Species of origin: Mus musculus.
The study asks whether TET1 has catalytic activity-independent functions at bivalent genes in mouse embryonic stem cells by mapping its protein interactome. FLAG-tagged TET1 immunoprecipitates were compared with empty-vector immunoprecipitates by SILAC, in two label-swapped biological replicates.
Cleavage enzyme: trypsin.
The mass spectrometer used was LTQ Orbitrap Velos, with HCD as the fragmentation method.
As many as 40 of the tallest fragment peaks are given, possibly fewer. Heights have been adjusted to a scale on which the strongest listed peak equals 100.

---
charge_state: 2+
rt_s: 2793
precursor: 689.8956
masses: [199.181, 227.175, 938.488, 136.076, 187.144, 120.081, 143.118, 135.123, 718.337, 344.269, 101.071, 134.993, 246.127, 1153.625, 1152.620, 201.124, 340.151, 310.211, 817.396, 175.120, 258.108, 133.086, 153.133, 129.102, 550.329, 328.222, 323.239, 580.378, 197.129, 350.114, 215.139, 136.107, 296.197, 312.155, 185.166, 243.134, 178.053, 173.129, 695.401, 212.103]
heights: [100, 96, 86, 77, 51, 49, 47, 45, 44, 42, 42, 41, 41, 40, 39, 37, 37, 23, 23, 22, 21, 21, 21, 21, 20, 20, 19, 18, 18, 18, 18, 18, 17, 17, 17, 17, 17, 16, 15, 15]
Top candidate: ILTINEDGSLGLK(+6)
Match probability: 99%
PTMs: a heavy SILAC label on K13 | Calculated monoisotopic mass: 1377.7811 Da | Precursor error: -3.2 ppm | Intensity explained: 40% | Bond coverage: 7 of 12 | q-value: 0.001 | Measured neutral mass: 1377.777 Da | Order taken from the database: N5-E6, G8-L10, G11-L12
Explained peaks:
y1: 153.133
y3: 323.239
y6: 580.378
y7: 695.401
y9: 938.488
y11: 1152.620
b2: 227.175
b3: 328.222
y1-H2O: 135.123
y1-NH3: 136.107
b3-H2O: 310.211
a2: 199.181
y11 isotope: 1153.625